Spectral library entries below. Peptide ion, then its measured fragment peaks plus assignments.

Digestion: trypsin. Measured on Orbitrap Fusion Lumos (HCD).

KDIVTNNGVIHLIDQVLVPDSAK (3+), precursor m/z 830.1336
110.071 12 immonium H
120.081 8
129.103 24 y(1)-18
147.112 9 y(1)
178.220 11
244.130 10 b(2)
305.184 19 y(3)
357.215 7 b(3)
456.284 9 b(4)
517.264 100 y(5)
582.336 7
596.331 63 b(11)(2+)
616.332 20 y(6)
638.874 12
652.872 52 b(12)(2+)
709.411 25 b(13)(2+)
717.901 20 y(13)(2+)
729.415 30 y(7)
766.927 36 b(14)(2+)
824.130 12 precursor-18(3+)
824.464 41 precursor-17(3+)
828.484 15 y(8)
866.505 10
880.493 38 b(16)(2+)
904.481 10
937.039 34 b(17)(2+)
941.510 13 b(9)
956.546 23 y(9)
966.545 10 y(18)(2+)
986.569 53 b(18)(2+)
1017.058 46 y(19)(2+)
1054.595 34 b(10)
1066.593 28 y(20)(2+)
1071.573 42 y(10)
1123.144 23 y(21)(2+)
1180.661 30 y(22)(2+)
1184.662 53 y(11)
1297.751 17 y(12)
1434.793 10 y(13)
1516.854 11
Match confidence: 99%

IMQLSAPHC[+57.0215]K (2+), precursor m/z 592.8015
147.113 13 y(1)
169.134 24
178.231 22
197.129 16
217.138 63 a(2)
242.151 27 internal QL
243.134 13
245.132 15 b(2)
250.887 12
260.107 18 internal MQ
272.172 16
355.071 27
373.192 59 b(3)
461.731 27 y(8)-18(2+)
462.228 51 y(8)-17(2+)
470.739 17 y(8)(2+)
483.701 24
492.270 25
509.220 13
518.218 21
518.730 22
526.232 15
527.267 22
531.200 17
536.257 40 y(9)(2+)
540.211 28
541.257 77 y(4)
555.720 16
570.273 16
585.340 18
612.295 23 y(5)
699.332 100 y(6)
700.318 17
713.404 18
812.407 90 y(7)
814.445 38
923.444 41 y(8)-17
940.460 75 y(8)
943.490 99
1071.499 23 y(9)
Match confidence: 99%